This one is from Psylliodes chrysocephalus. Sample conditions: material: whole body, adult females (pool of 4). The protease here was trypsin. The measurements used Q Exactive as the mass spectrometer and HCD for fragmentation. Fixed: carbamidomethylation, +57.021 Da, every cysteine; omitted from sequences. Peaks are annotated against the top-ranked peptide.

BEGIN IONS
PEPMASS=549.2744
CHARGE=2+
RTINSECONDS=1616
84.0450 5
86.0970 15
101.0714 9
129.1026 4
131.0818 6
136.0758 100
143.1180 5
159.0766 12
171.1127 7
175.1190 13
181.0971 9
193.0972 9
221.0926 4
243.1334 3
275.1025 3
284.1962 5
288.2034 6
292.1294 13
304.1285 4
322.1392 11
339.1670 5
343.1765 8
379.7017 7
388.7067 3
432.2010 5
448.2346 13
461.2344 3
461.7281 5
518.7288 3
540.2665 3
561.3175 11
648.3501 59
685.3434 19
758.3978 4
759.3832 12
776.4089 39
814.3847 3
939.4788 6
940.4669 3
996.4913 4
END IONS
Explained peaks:
175.1190 → y1 +R
288.2034 → y2 +I
448.2346 → y3 +C
561.3175 → y4 +L
648.3501 → y5 +S
776.4089 → y6 +Q
388.7067 → y6²⁺
939.4788 → y7 +Y
996.4913 → y8 +G
159.0766 → b2 +TG
322.1392 → b3 +Y
758.3978 → y6-H2O
759.3832 → y6-NH3
379.7017 → y6-H2O²⁺
461.2344 → y7-H2O²⁺
461.7281 → y7-NH3²⁺
304.1285 → b3-H2O
131.0818 → a2
540.2665 → p-H2O²⁺
193.0972 → internal GY-CO
221.0926 → internal GY
292.1294 → internal YQ
84.0450 → imm Q-NH3
86.0970 → imm L/I
101.0714 → imm Q
136.0758 → imm Y
Best match: TGYQSLCIR - very strong, 99%
Chemical formula: C46H76N14O15S | Precursor error: +0.7 ppm | Bonds covered: 8 of 8 | Protein: Fatty acid synthase (PSYICH_LOCUS15116, A0A9P0DBQ1) | Protein's organism: Psylliodes chrysocephalus | Measured neutral mass: 1096.534 Da
Probably mixed in: VAIEPGVPCR (2+, m/z 549.29): b2 171.1127, b3 284.1962, y3 432.2010, y6 685.3434, y7 814.3847